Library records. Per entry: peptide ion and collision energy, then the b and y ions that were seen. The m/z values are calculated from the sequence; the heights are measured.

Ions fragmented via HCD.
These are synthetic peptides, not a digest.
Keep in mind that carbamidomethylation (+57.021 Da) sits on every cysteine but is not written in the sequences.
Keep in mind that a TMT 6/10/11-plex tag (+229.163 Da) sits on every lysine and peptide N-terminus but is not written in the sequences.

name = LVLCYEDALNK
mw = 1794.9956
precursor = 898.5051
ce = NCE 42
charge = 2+
Ion m/z  RelativeIntensity  ion
343.254  999  b1
376.276  240  y1
442.323  539  b2
490.319  190  y2
555.407  180  b3
603.403  70  y3
674.440  140  y4
715.437  100  b4
789.467  40  y5
878.501  30  b5
918.509  30  y6
1007.543  30  b6
1081.573  20  y7
1122.570  100  b7
1193.607  30  b8
1241.603  10  y8
1354.687  10  y9

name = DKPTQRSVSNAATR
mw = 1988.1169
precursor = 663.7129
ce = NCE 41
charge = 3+
Ion m/z  RelativeIntensity  ion
175.119  999  y1
276.167  97  y2
345.197  660  b1
347.204  113  y3
351.731  81  b2^2+
418.241  97  y4
481.262  48  y9^2+
514.811  97  b5^2+
592.861  64  b6^2+
619.316  145  y6
644.342  226  y12^2+
702.455  161  b2
718.384  113  y7
786.449  242  b10^2+
805.416  354  y8
821.967  177  b11^2+
822.971  419  y13^2+
857.486  145  b12^2+
908.010  451  b13^2+

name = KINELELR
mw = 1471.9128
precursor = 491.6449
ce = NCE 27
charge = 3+
Ion m/z  RelativeIntensity  ion
175.119  95  y1
288.203  666  y2
472.302  143  b4^2+
528.845  95  b5^2+
593.366  999  b6^2+
649.908  95  b7^2+

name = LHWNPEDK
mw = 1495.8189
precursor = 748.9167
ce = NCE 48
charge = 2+
Ion m/z  RelativeIntensity  ion
343.254  999  b1
376.276  519  y1
480.313  450  b2
491.303  150  y2
561.282  20  b7^2+
620.345  60  y3
666.393  40  b3
717.398  220  y4
780.435  50  b4
831.441  50  y5
1017.520  20  y6

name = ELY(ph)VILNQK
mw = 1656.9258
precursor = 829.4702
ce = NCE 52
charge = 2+
Ion m/z  RelativeIntensity  ion
359.213  999  b1
376.276  130  y1
472.297  579  b2
504.334  50  y2
618.377  50  y3
715.327  420  b3
731.461  20  y4
814.395  100  b4
927.479  20  b5

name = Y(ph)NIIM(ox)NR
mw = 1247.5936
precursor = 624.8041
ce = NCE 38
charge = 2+
Ion m/z  RelativeIntensity  ion
175.119  659  y1
289.162  330  y2
436.197  90  y3
473.200  200  b1
549.281  60  y4
587.243  559  b2
662.365  30  y5
700.327  999  b3
776.408  20  y6
813.411  719  b4
960.446  50  b5
1074.489  70  b6